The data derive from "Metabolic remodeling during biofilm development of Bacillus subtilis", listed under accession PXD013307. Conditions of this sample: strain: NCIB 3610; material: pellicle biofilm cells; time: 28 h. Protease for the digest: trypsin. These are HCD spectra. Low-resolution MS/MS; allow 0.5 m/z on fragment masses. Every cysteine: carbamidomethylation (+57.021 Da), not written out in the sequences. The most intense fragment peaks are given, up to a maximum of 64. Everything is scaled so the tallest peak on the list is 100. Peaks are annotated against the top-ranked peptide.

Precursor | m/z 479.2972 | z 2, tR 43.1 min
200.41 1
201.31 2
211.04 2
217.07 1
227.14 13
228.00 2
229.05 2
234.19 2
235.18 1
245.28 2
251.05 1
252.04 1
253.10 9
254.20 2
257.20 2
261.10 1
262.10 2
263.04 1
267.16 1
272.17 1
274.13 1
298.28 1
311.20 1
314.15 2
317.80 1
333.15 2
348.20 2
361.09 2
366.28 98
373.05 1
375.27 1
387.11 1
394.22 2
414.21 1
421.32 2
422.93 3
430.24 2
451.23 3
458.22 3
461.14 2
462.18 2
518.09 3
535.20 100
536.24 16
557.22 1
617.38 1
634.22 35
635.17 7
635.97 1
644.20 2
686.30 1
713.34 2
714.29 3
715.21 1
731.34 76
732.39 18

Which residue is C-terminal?
Arginine, written R.

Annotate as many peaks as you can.
227.14 = b2+ | 366.28 = y7++ | 518.09 = y5-NH3+ | 535.20 = y5+ | 536.24 = y5+ M+1 | 634.22 = y6+ | 635.17 = y6+ M+1 | 713.34 = y7-H2O+ | 714.29 = y7-NH3+ | 715.21 = y7-NH3+ M+1 | 731.34 = y7+ | 732.39 = y7+ M+1

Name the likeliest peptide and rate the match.
LLPVGGFVR (firm)

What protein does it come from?
Regulator of sigma-W protease RasP (rasP, O31754), residues 60 to 68.

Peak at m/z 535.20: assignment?
For m/z 535.20, the assignment is y5+: the last 5 residues (GGFVR), charge 1+.

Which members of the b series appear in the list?
b2.